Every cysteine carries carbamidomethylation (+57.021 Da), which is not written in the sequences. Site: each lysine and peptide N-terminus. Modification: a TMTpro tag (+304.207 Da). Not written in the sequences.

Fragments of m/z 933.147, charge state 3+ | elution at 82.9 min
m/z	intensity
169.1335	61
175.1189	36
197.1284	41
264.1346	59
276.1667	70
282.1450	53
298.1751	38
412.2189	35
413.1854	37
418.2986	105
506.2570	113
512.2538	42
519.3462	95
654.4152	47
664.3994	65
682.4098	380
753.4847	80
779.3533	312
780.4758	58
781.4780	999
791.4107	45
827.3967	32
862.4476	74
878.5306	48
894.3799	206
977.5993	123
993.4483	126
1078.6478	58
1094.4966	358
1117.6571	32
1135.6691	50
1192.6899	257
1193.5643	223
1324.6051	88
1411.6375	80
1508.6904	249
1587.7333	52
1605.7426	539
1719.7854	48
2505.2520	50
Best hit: ITYVPVTGGPPSMVTVDGTDTETR (confidence 99%)
Modified residues: only the fixed ones
Monoisotopic mass: 2796.4176 Da
Intensity explained: 95%
Bonds covered: 20 of 23
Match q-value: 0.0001
Neutral mass: 2796.419 Da
Ions assigned:
* 175.1189 = y1
* 276.1667 = y2
* 506.2570 = y4
* 779.3533 = y7
* 894.3799 = y8
* 993.4483 = y9
* 1094.4966 = y10
* 1193.5643 = y11
* 1324.6051 = y12
* 1411.6375 = y13
* 1508.6904 = y14
* 1605.7426 = y15
* 1719.7854 = y17
* 418.2986 = b1
* 519.3462 = b2
* 682.4098 = b3
* 781.4780 = b4
* 878.5306 = b5
* 977.5993 = b6
* 1078.6478 = b7
* 1135.6691 = b8
* 1192.6899 = b9
* 1587.7333 = y15-H2O
* 664.3994 = b3-H2O
* 1117.6571 = b8-H2O
* 654.4152 = a3
* 753.4847 = a4
* 169.1335 = internal VP-CO
* 197.1284 = internal VP
* 264.1346 = internal PPS-H2O
* 282.1450 = internal PPS
* 298.1751 = internal PVT
* 412.2189 = internal PVTGG
* 413.1854 = internal PPSM
* 512.2538 = internal PPSMV

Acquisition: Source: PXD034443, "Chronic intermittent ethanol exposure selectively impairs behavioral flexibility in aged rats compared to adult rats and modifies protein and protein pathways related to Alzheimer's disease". The sample originates from Rattus norvegicus. Sample details: material: hippocampus; time: aged (70 weeks old at start); tmt mix: ethanol gavage and water gavage rats; fraction: 3. Digestion: trypsin. The mass spectrometer was Q Exactive HF.